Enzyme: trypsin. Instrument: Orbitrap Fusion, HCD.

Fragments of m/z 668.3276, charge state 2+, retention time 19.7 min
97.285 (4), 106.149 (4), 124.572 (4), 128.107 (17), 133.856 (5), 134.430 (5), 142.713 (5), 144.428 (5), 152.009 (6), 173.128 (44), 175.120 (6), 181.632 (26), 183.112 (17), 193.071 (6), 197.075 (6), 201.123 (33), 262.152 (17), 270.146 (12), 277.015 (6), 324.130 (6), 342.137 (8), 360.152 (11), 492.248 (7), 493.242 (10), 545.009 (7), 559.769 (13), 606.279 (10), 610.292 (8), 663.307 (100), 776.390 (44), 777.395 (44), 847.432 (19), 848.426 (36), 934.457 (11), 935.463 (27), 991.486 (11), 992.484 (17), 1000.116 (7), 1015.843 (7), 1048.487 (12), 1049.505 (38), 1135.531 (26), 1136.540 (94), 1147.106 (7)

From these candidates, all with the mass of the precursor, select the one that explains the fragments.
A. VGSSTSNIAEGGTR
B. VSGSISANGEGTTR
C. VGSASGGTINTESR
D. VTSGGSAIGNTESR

Best fit: D
The b and y ions that match come to 1 for A, 1 for B, 5 for C and 12 for D.

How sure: confident
What each peak is: a2 at 173.128; y1 at 175.120; b2-H2O at 183.112; b2 at 201.123; y2 at 262.152; b3-H2O at 270.146; y4 at 492.248; y5 at 606.279; y13-NH3^2 at 610.292; y6 at 663.307; y7 at 776.390; y7 13C at 777.395; y8 at 847.432; y9 at 934.457; y10 at 991.486; y11 at 1048.487; y12 at 1135.531